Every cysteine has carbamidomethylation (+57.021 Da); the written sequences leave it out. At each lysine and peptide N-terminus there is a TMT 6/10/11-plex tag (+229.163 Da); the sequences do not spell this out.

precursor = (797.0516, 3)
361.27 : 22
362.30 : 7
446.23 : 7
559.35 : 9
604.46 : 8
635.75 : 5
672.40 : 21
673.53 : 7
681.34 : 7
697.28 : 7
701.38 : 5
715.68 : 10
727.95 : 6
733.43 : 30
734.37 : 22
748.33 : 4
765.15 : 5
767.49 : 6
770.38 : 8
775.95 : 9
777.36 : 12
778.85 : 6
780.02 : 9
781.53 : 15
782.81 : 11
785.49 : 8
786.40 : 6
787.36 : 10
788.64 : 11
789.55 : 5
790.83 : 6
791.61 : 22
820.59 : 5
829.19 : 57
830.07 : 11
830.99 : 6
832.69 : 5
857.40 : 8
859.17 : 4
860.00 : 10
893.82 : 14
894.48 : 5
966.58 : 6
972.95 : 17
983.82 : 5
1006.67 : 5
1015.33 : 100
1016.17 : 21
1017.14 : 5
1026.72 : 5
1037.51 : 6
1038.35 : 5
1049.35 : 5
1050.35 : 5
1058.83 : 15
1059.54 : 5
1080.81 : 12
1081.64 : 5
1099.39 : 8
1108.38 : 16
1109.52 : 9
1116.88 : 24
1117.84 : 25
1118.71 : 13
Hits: none found

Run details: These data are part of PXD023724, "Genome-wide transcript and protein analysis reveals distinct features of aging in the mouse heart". The specimen is from Mus musculus. Cross-sectional aging study of hearts from genetically diverse Diversity Outbred mice at 6, 12 and 18 months of age, combining transcriptome and TMT proteome data to find age-related changes and genetic loci modulating them. Ten mice of mixed age and sex were labelled per TMT 10-plex batch, and each batch was fractionated. The sample: strain: Diversity Outbred; material: heart; mixed in run: 10 mice of ages 6, 12 and 18 months, both sexes. The proteins had been digested by trypsin. Instrument: Orbitrap Fusion (fragmentation by CID). MS2 resolution: low (0.5 m/z tolerance).